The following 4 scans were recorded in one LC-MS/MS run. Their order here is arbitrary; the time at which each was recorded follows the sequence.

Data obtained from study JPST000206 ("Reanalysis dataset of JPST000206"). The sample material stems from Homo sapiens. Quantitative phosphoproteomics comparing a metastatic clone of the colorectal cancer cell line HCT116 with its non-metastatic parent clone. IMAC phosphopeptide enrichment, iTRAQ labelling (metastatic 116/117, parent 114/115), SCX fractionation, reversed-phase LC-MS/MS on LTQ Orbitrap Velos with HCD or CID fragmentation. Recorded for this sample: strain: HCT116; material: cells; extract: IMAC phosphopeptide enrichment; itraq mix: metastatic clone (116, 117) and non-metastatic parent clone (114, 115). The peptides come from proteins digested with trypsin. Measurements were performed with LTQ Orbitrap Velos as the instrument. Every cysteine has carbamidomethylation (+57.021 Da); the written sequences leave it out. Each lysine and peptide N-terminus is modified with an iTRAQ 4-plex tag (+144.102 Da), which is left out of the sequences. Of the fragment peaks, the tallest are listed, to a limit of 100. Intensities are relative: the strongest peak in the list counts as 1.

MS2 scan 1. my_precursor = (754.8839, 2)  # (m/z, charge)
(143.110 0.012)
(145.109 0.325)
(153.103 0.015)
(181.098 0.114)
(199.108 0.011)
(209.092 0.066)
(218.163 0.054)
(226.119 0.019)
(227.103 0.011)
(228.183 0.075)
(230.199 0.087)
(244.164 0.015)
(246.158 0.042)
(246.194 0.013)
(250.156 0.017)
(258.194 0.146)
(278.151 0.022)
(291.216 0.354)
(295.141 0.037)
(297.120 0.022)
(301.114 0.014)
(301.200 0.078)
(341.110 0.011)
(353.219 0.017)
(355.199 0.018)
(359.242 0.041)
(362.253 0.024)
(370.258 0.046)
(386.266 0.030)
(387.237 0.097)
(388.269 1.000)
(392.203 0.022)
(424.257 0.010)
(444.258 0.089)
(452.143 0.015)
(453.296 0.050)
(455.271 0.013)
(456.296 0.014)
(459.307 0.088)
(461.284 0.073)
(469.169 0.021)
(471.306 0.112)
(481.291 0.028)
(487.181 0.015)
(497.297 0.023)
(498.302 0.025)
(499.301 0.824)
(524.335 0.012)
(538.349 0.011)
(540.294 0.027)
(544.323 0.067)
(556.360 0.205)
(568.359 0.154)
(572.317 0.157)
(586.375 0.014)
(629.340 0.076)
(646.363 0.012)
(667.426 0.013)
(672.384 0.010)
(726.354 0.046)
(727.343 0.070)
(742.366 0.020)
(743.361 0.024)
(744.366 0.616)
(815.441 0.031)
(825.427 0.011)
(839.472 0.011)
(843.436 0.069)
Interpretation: LEGQGDVPT[+79.9663]PK (99%)
Peak identities: intact tag (145.109), a1 (230.199), b1 (258.194), y1 (291.216), int QGD (301.114), a2 (359.242), y2-18 (370.258), b2 (387.237), y2 (388.269), b3 (444.258), y3-98 (471.306), a4 (544.323), y4-98 (568.359), b4 (572.317), b5 (629.340), y5-98 (667.426), b6-18 (726.354), b6-17 (727.343), b6 (744.366), a7 (815.441), b7-18 (825.427), y7-98 (839.472), b7 (843.436)
Elution time: 42.1 minutes

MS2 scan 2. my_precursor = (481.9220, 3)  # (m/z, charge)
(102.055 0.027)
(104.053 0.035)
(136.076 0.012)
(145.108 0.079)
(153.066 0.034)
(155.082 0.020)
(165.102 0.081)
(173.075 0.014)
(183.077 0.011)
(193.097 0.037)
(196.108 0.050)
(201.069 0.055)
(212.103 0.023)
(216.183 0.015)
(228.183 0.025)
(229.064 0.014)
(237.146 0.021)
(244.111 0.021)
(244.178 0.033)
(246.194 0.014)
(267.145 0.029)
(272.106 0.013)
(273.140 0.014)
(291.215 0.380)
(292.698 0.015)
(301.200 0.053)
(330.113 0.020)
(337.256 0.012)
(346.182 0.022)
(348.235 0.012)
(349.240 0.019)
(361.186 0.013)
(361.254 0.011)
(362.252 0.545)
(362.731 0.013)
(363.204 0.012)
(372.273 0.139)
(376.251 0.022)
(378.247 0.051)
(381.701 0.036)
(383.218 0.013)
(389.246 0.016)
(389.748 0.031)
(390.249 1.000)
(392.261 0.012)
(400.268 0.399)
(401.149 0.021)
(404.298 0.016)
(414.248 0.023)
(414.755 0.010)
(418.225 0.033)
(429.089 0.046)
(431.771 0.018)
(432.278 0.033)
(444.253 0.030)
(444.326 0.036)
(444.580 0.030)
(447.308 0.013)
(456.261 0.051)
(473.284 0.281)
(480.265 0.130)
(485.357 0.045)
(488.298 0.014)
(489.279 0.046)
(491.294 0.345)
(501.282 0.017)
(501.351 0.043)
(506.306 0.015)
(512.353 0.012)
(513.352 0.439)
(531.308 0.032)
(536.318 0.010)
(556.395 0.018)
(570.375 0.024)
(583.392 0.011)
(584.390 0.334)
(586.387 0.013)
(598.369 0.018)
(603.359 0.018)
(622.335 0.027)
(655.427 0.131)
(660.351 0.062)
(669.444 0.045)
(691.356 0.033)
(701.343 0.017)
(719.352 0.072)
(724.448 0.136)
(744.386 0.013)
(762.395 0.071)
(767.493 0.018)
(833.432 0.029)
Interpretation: VGVLAAS[+79.9663]MEAK (99%)
Peak identities: imm(E) (102.055), imm(M) (104.053), intact tag (145.108), a1 (216.183), y3-18^2 (237.146), b1 (244.178), y1 (291.215), b2 (301.200), y5-98^2 (346.182), y2 (362.252), a3 (372.273), y6-98^2 (381.701), b3 (400.268), y3-18 (473.284), a4 (485.357), y3 (491.294), b4 (513.352), a5 (556.395), b5 (584.390), y4 (622.335), b6 (655.427), y5-98 (691.356), b7-98 (724.448), y6-98 (762.395), y7-98 (833.432)
Elution time: 66.5 minutes

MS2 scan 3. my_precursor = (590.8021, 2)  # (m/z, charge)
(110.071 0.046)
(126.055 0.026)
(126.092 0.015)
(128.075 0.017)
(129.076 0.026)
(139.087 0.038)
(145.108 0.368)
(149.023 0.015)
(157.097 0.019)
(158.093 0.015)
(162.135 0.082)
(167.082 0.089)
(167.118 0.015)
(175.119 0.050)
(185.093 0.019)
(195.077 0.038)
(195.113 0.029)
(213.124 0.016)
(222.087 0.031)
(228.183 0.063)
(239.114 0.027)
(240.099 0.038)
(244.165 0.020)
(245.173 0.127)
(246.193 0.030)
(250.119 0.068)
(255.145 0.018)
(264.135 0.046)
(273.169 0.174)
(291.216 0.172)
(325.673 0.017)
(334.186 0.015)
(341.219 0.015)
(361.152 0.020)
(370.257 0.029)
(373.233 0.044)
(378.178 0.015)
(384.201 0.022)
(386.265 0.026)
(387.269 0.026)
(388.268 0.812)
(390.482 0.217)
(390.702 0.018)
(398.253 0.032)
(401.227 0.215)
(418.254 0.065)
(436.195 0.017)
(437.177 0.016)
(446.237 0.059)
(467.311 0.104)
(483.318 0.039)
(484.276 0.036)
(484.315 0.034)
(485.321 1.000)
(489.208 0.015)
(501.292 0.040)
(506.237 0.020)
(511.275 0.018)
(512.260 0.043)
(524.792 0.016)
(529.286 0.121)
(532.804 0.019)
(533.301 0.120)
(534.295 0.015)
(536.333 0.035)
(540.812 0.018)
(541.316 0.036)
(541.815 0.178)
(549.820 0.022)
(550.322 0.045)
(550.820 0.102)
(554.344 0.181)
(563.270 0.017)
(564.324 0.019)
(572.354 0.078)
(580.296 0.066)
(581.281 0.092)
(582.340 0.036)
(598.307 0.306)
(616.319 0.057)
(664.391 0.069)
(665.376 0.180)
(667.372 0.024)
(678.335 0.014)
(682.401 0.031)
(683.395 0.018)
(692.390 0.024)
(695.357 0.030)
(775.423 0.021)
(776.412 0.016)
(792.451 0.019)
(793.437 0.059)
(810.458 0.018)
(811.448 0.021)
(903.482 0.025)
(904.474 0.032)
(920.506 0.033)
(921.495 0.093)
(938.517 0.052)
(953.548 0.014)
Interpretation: QQQS[+79.9663]PPK (99%)
Peak identities: int PP-28 (167.118), int PP (195.113), a1 (245.173), b1 (273.169), y1 (291.216), y2-18 (370.257), a2 (373.233), b2-17 (384.201), y2 (388.268), b2 (401.227), y3-18 (467.311), y3 (485.321), a3 (501.292), b3-18 (511.275), b3-17 (512.260), b3 (529.286), prec-98^2 (541.815), y4-98 (554.344), b4-98 (598.307), y5-98 (682.401), b5-98 (695.357), y6-98 (810.458)
Elution time: 5.9 minutes

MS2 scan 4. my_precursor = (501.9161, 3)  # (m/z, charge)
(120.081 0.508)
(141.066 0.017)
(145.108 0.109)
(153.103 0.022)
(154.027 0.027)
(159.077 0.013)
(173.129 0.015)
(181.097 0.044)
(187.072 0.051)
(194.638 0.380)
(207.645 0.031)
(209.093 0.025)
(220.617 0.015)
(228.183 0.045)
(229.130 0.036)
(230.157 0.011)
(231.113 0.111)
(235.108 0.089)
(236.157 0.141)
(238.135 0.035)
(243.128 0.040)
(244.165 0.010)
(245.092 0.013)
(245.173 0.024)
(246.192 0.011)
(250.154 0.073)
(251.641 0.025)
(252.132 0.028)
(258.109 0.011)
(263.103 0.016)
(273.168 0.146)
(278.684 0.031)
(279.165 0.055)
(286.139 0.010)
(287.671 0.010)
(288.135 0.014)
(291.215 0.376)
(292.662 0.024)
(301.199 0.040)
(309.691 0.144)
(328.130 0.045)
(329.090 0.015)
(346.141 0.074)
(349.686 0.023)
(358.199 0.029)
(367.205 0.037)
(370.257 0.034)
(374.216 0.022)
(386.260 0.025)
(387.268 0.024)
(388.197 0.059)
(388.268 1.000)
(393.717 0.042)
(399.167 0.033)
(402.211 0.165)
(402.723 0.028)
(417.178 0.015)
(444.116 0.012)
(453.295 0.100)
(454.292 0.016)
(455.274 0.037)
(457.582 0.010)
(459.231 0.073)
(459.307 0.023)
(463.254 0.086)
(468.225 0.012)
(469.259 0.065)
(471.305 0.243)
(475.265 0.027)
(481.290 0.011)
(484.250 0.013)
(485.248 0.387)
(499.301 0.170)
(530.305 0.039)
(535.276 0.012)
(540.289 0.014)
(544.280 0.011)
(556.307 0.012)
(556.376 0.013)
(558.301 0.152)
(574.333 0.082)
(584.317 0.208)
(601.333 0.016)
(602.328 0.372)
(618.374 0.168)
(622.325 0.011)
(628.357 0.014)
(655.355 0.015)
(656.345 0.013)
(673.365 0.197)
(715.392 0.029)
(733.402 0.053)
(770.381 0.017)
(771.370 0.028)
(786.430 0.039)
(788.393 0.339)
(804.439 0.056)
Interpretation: QETVADFT[+79.9663]PK (99%)
Peak identities: imm(F) (120.081), intact tag (145.108), int AD-28 (159.077), int AD (187.072), y2^2 (194.638), int DF-28 (235.108), y3-98^2 (236.157), a1 (245.173), int DF (263.103), b1 (273.168), int VAD (286.139), y1 (291.215), y4-98^2 (309.691), int FT[+79.9663] (329.090), y5-98^2 (367.205), y2-18 (370.257), a2 (374.216), y2 (388.268), b2 (402.211), y6-98^2 (402.723), int DFT[+79.9663] (444.116), prec-98^3 (469.259), y3-98 (471.305), a3 (475.265), b3-18 (485.248), a4 (574.333), b4-18 (584.317), b4 (602.328), y4-98 (618.374), b5-18 (655.355), b5-17 (656.345), b5 (673.365), y5-98 (733.402), b6-18 (770.381), b6-17 (771.370), b6 (788.393), y6-98 (804.439)
Elution time: 51.2 minutes